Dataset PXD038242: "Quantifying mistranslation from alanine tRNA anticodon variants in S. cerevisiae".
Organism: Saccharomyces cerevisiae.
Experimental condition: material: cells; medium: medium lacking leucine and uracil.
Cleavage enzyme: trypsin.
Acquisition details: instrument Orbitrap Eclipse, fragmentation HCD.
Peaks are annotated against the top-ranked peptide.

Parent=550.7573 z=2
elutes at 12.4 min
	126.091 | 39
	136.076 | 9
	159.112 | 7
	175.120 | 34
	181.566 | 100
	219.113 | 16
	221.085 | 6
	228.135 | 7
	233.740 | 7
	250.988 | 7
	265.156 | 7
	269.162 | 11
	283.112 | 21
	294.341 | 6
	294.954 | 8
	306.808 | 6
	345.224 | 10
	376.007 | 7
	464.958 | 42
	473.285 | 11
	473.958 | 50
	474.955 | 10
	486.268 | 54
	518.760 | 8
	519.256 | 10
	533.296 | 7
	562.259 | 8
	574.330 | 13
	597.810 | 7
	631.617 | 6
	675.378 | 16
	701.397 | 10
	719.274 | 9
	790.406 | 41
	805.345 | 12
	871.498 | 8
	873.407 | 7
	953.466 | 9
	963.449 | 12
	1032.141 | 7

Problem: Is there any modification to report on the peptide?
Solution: Yes, this peptide carries oxidation on M1 and acetylation on K7.

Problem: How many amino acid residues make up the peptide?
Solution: Length: 8 residues.

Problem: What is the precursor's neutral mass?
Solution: The m/z less the proton mass (1.00728), all multiplied by 2, is 1099.500 Da.

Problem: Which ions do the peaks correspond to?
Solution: y1 at 175.12, y2 at 345.22, y3 at 473.29, y4 at 574.33, y5 at 675.38, y6 at 790.41, y7 at 953.47, a2 at 283.11, parent-64^2 at 518.76, immonium K(ac)-17 at 126.09, immonium Y at 136.08

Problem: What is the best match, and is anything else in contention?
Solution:
  M(ox)YDTTQK(ac)R 99%

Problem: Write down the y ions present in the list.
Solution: y1, y2, y3, y4, y5, y6 and y7.